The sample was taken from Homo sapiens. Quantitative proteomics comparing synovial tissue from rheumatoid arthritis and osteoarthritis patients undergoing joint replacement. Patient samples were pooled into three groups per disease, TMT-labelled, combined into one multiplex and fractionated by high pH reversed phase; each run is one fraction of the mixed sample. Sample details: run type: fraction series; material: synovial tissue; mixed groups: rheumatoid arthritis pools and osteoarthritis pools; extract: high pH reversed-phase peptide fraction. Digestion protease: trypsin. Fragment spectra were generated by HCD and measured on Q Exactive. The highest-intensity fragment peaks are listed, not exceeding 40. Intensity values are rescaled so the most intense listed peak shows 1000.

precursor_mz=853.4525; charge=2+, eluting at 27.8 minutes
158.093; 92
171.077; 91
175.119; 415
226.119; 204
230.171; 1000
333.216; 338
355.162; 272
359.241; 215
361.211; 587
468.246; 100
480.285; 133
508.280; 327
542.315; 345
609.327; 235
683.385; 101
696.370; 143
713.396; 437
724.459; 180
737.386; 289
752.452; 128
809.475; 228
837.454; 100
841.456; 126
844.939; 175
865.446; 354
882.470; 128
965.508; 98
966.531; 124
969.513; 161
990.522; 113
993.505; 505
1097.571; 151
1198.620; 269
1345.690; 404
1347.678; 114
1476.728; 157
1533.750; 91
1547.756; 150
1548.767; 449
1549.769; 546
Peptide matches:
#1 [+229.1629]-MFTQQQPQELAR [99%]
Chemical formula: C71[13C]4H121N20[15N]O22S; Bonds covered: 8 of 11; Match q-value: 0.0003; From protein: BTB/POZ domain-containing protein KCTD12 (KCTD12, Q96CX2); Location: 63-74; Species: Homo sapiens; Order not fixed by the main ion series: P7-E9, L10-A11
Peak labels: y1 175.119, y3 359.241, y6 713.396, y7 841.456, y8 969.513, y9 1097.571, y10 1198.620, y11 1345.690, b1 361.211, b2 508.280, b3 609.327, b4 737.386, b5 865.446, b6 993.505, y1-NH3 158.093, y6-NH3 696.370, a1 333.216, a2 480.285, a5 837.454, a6 965.508, p-NH3++ 844.939, int. QP 226.119, int. PQE 355.162, int. PQEL 468.246, cleaved tag 230.171